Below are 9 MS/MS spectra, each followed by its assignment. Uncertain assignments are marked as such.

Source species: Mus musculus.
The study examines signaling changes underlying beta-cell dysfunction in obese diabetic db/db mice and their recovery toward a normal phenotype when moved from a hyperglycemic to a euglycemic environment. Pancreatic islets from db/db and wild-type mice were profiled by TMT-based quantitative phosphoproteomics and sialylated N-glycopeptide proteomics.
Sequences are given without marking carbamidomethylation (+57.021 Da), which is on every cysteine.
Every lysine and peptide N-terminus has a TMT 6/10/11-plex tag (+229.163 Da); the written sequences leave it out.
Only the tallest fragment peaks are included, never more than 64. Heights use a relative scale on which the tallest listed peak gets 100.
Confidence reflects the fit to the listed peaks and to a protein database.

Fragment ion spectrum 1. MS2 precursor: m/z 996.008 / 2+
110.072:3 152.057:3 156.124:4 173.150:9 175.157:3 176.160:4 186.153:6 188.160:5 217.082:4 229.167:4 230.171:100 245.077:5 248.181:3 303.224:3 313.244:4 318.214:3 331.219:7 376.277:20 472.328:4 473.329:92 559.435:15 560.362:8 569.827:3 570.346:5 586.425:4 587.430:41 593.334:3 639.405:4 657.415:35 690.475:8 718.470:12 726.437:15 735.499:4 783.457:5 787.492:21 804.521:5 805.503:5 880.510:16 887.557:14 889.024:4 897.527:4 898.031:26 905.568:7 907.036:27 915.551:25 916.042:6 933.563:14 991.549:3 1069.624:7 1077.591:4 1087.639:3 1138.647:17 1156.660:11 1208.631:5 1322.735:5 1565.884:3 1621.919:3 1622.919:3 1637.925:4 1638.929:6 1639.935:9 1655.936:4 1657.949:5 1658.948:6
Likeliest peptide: KMS(ph)QPGS(ph)PSPK
Assignment confidence: 99%
Molecular formula: C72[13C]12H144N17[15N]3O28P2S
Labelled peaks:
230.171	intact tag
376.277	y1
473.329	y2
559.435	a1
560.362	y3
587.430	b1
639.405	y4-H2O
657.415	y4
690.475	a2
718.470	b2
726.437	y5-H3PO4
783.457	y6-H3PO4
787.492	b3-H3PO4
880.510	y7-H3PO4
915.551	b4-H3PO4
1069.624	b6-H3PO4

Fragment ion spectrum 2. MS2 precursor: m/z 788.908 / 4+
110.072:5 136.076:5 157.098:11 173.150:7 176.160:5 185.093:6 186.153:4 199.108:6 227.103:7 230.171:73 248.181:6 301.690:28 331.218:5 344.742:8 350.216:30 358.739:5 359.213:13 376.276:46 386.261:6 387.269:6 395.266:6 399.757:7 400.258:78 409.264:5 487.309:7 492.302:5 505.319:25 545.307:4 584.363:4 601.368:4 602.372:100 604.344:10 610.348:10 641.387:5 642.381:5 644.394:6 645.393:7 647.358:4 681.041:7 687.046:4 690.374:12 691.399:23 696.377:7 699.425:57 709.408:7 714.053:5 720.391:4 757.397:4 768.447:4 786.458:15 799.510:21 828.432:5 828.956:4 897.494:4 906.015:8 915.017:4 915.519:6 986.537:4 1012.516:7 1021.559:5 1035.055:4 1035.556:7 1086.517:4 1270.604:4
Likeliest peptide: EKT(ph)PSPKEEDEEAESPPEK
Assignment confidence: 60%
Other contenders: EKTPS(ph)PKEEDEEAESPPEK (confidence 40%)
Localization is not certain.
Labelled peaks, taking the likeliest candidate:
157.098	int PS-CO
185.093	int PS
199.108	int PE-CO
227.103	int PE
230.171	intact tag
301.690	y3++
331.218	a1
350.216	y4++
358.739	b2++
359.213	b1
376.276	y1
400.258	b3-H3PO4++
487.309	y2-H2O
492.302	b5-H3PO4++
505.319	y2
584.363	y3-H2O
602.372	y3
699.425	y4
768.447	b7++
786.458	y5
799.510	b3-H3PO4
828.432	int PKEED
897.494	b3
906.015	b10-H3PO4++
986.537	y7
1035.055	b12-H3PO4++
1035.556	b12-H3PO4++ iso1

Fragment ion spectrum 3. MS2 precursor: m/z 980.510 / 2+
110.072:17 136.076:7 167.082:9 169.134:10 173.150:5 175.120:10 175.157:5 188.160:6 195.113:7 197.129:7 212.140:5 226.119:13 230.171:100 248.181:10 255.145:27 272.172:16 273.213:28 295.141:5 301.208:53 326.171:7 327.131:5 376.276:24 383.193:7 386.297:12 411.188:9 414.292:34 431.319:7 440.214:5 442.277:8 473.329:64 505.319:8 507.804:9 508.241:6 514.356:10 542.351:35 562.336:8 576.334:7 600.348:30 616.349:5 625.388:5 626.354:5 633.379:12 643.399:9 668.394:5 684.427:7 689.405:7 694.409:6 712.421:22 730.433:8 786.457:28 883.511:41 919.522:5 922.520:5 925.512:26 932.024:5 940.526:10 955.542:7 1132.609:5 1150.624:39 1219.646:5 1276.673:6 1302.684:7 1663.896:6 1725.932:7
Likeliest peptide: ALQTS(ph)PQPVEGTGLPR
Assignment confidence: 99%
Molecular formula: C79[13C]4H140N22[15N]O29P
Labelled peaks:
169.134	int PV-CO
175.120	y1
197.129	int PV
226.119	int PQ
230.171	intact tag
255.145	y2-NH3
272.172	y2
273.213	a1
301.208	b1
326.171	int PVE
383.193	int PVEG
386.297	a2
414.292	b2
442.277	y4
514.356	a3
542.351	b3
600.348	y6
625.388	b4-H2O
643.399	b4
712.421	b5-H3PO4
925.512	y9
1132.609	y11-H2O
1150.624	y11
1219.646	y12-H3PO4

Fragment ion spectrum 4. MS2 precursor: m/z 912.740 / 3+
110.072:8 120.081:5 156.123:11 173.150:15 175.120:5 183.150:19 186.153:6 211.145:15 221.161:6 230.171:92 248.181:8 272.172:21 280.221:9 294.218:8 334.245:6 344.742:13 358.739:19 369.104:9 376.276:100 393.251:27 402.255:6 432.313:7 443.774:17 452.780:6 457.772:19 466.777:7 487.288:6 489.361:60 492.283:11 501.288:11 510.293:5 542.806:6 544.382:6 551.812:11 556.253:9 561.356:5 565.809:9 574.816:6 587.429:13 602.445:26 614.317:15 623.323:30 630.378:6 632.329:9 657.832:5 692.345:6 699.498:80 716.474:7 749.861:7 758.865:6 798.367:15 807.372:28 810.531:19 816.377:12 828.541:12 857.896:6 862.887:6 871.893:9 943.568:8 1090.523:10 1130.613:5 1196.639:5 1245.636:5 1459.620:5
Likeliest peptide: unassigned

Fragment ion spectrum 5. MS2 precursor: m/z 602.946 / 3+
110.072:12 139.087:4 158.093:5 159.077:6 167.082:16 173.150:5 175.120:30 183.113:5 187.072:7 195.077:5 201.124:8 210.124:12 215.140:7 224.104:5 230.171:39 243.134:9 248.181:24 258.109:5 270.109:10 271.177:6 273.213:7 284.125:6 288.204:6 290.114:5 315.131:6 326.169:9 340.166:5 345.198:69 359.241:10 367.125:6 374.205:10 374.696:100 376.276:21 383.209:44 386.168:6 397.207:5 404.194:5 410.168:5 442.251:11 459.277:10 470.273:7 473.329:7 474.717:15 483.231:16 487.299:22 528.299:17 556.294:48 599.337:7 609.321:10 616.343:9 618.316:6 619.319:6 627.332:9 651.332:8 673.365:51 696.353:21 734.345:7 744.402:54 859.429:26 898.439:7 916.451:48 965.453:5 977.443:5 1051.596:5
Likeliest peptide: DPNAS(ph)PGDAGEQAIR
Assignment confidence: 99%
Molecular formula: C68[13C]4H117N21[15N]O30P
Labelled peaks:
158.093	y1-NH3
159.077	int DA-CO
175.120	y1
187.072	int DA
230.171	intact tag
258.109	int EQ
270.109	int PGD
271.177	y2-NH3
288.204	y2
315.131	int GEQ
345.198	b1
359.241	y3
386.168	int AGEQ
442.251	b2
470.273	y4-NH3
487.299	y4
528.299	a3
556.294	b3
599.337	a4
609.321	b4-H2O
616.343	y5
627.332	b4
673.365	y6
696.353	b5-H3PO4
744.402	y7
859.429	y8
898.439	y9-H2O
916.451	y9
965.453	b8-H3PO4

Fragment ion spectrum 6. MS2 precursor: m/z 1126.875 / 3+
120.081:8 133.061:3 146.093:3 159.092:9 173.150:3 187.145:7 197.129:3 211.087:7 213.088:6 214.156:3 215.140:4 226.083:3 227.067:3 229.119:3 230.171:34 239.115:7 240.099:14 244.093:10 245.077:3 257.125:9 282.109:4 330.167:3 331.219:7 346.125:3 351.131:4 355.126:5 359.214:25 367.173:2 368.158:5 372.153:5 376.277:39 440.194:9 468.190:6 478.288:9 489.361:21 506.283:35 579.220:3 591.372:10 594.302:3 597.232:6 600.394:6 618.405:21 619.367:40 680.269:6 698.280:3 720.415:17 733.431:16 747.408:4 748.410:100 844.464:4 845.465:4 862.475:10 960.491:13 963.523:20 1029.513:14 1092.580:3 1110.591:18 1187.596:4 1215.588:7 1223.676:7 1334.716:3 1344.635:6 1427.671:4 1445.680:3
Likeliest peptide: EFLEPDS(ph)WETLDQQQLFTEDELK
Assignment confidence: 99%
Molecular formula: C143[13C]8H227N30[15N]2O53P
Labelled peaks:
120.081	F immonium
159.092	W immonium
187.145	int TL-CO
197.129	int TL-H2O
213.088	int PD
215.140	int TL
227.067	int ED-H2O
229.119	int LD
230.171	intact tag
244.093	int DQ
245.077	int ED
257.125	int QQ
330.167	int TLD
331.219	a1
346.125	int TED
359.214	b1
372.153	int DQQ
376.277	y1
478.288	a2
489.361	y2
506.283	b2
591.372	a3
600.394	y3-H2O
618.405	y3
619.367	b3
720.415	a4
733.431	y4
748.410	b4
844.464	y5-H2O
845.465	b5
862.475	y5
960.491	b6
963.523	y6
1029.513	b7-H3PO4
1092.580	y7-H2O
1110.591	y7
1215.588	b8-H3PO4
1223.676	y8
1334.716	y9-NH3
1344.635	b9-H3PO4
1445.680	b10-H3PO4

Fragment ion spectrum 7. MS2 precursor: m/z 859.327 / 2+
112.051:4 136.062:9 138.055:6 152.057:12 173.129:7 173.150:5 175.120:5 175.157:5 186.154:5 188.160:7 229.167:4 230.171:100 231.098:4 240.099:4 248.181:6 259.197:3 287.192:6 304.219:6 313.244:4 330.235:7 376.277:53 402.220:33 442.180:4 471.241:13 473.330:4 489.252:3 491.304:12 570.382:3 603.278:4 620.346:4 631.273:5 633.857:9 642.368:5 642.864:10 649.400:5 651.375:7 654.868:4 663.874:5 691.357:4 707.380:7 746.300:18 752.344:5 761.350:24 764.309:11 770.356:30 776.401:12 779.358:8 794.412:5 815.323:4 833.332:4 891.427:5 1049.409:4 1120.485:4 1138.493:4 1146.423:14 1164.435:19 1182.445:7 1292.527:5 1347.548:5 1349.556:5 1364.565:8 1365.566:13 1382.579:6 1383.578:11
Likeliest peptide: GDS(ph)CDS(ph)SEDK
Assignment confidence: 65%
Other contenders: GDS(ph)CDSS(ph)EDK (confidence 35%)
Localization is not certain.
Labelled peaks, taking the likeliest candidate:
230.171	intact tag
259.197	a1
287.192	b1
376.277	y1
402.220	b2
471.241	b3-H3PO4
491.304	y2
620.346	y3
631.273	b4-H3PO4
707.380	y4
746.300	b5-H3PO4
776.401	y5-H3PO4
891.427	y6-H3PO4

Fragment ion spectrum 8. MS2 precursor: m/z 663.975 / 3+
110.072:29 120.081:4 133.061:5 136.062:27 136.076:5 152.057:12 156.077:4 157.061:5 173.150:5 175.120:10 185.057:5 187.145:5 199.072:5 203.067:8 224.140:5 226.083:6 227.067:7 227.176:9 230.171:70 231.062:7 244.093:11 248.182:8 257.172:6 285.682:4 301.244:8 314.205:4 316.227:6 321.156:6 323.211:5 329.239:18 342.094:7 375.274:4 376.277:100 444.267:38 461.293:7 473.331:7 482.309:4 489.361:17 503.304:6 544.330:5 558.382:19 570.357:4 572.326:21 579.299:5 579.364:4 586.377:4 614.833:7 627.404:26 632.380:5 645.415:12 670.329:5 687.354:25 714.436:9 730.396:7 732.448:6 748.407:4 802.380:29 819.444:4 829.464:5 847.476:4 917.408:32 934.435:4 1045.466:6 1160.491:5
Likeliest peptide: VDQDDDQDSSS(ph)LK
Assignment confidence: 90%
Other contenders: VDQDDDQDSS(ph)SLK (confidence 10%)
Localization is not certain.
Molecular formula: C72[13C]8H131N18[15N]2O36P
Labelled peaks, taking the likeliest candidate:
185.057	int DS-H2O
203.067	int DS
230.171	intact tag
231.062	int DD
244.093	int DQ
301.244	a1
323.211	y4-H3PO4++
329.239	b1
376.277	y1
444.267	b2
489.361	y2
544.330	a3
558.382	y3-H3PO4
572.326	b3
645.415	y4-H3PO4
670.329	b4-NH3
687.354	b4
732.448	y5-H3PO4
802.380	b5
847.476	y6-H3PO4
917.408	b6
1045.466	b7
1160.491	b8

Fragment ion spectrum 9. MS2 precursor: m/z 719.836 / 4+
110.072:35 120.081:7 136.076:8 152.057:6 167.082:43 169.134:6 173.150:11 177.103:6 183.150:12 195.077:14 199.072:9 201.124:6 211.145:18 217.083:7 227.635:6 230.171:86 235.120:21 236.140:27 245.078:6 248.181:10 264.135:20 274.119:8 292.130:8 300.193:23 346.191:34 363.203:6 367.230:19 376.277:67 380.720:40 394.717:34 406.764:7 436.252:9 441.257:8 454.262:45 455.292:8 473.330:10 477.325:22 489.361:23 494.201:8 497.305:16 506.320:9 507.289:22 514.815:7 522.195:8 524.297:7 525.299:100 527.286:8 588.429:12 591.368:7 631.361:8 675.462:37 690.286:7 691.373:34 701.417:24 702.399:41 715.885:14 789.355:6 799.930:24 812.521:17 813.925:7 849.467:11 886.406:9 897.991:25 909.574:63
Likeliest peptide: HSAPS(ph)PPVS(ph)VGS(ph)EEHPHSVLK
Assignment confidence: 99%
Molecular formula: C111[13C]8H191N30[15N]2O44P3
Labelled peaks:
110.072	H immonium
227.635	b2++
230.171	intact tag
235.120	int HP
300.193	int SVL
346.191	b5-H3PO4++
367.230	b1
376.277	y1
394.717	b6-H3PO4++
406.764	y5++
436.252	b2-H2O
454.262	b2
455.292	y6++
489.361	y2
497.305	a3
507.289	b3-H2O
514.815	y7-H2O++
525.299	b3
588.429	y3
675.462	y4
691.373	b5-H3PO4
715.885	y11-H3PO4++
789.355	b5
812.521	y5
886.406	b6
909.574	y6